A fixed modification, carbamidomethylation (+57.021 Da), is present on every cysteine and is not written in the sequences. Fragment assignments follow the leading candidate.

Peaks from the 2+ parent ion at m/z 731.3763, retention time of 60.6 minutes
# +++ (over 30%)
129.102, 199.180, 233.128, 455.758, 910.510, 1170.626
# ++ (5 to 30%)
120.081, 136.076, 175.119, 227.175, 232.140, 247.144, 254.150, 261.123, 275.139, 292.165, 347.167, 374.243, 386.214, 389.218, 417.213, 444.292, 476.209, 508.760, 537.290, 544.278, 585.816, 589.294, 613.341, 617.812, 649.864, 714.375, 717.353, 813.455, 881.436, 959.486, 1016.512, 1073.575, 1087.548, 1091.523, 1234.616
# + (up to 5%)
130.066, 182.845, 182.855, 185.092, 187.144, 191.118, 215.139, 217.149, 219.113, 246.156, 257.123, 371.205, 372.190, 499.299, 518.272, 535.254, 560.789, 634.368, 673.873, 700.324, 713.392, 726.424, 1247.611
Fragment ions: y1 at 175.119, y2 at 246.156, y5 at 634.368, y9 at 1091.523, y11 at 1247.611, b2 at 215.139, b3-18 at 254.150, a2 at 187.144, imm. F at 120.081
Top hit: ITGVNNNDFQIAR (0.90)
PTMs: none | Formula: C62H100N20O21 | Calculated monoisotopic mass: 1460.7372 Da | Mass error: +0.6 ppm | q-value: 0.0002 | Protein: Sterol 24-C-methyltransferase (A0A0F7SW91) | Protein positions: 120-132 | Taxon: Phaffia rhodozyma
Apparently also in the isolation window: YKPYPSINLPNR/2 at m/z 731.40, with b2 at 292.165, y3 at 386.214, b3 at 389.218, y4 at 499.299, y5 at 613.341, y6 at 726.424, y7 at 813.455, y8 at 910.510, y9 at 1073.575, y10 at 1170.626

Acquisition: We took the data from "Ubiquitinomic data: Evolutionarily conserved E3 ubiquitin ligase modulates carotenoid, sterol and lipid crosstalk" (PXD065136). Derived from Phaffia rhodozyma. Sample details: strain: CBS 6938; material: cells; time: 12 h culture; extract: K-ε-GG ubiquitin remnant peptide enrichment. Protein cleavage by trypsin. Fragmentation: HCD; instrument: Q Exactive HF-X.